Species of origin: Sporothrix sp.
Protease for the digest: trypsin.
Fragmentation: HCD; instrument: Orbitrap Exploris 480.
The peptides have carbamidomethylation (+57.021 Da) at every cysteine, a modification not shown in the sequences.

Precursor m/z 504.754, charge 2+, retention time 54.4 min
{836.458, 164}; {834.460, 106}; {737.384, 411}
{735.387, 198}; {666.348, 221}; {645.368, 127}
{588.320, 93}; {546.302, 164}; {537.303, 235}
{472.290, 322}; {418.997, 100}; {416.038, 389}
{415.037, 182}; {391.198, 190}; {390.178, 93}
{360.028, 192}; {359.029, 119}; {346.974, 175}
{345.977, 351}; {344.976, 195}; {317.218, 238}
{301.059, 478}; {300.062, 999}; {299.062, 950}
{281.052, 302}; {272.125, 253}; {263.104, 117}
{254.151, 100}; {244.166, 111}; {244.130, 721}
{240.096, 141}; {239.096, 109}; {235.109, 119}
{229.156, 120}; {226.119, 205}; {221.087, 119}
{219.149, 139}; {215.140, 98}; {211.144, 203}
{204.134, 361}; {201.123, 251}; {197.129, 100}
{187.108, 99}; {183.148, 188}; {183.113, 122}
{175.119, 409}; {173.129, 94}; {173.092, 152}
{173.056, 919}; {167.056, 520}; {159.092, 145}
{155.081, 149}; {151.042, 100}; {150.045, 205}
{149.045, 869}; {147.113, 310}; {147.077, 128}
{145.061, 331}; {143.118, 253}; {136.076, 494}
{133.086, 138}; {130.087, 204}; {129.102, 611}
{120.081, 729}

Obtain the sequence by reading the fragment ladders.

With m/z 504.754 and charge 2+, the precursor has a neutral mass of 1007.493 Da.

y-ion series, C-terminus onward, starting at 19.018 (water plus a proton):
y1 147.113: +128.095 = K
y2 204.134: +57.021 = G
y3 317.218: +113.084 = L/I
y5 537.303: +220.085 = tentatively G + Y, order unknown
y6 666.348: +129.045 = E
y7 737.384: +71.036 = A
y8 836.458: +99.074 = V
Spacing between the final y ion and MH+: 172.04 = tentatively D + G, order unknown

b series, N-terminal end first, starting from the mass of a proton (1.007):
b 173.056: +172.049 = tentatively D + G, order unknown
b 272.125: +99.069 = V

These steps get as far as [172.049 Da]VAE[220.085 Da]LGK, leaving the gaps open. Leu and Ile weigh the same, so both are written L.

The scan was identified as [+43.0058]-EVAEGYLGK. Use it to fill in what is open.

172.049 Da is [+43.0058]-E, whose residues add up to 172.048.
220.085 Da is GY, whose residues add up to 220.085.
The whole peptide comes to 1007.492 Da, against 1007.493 measured.

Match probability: 0.90
Fragment assignments: 173.056: b1 | 244.130: a2 | 129.102: y1-H2O | 136.076: Imm-Y | 737.384: y7 | 204.134: y2 | 145.061: a1 | 147.113: y1 | 272.125: b2 | 317.218: y3 | 537.303: y5 | 666.348: y6 | 130.087: y1-NH3 | 391.198: int GYLG | 836.458: y8 | 187.108: y2-NH3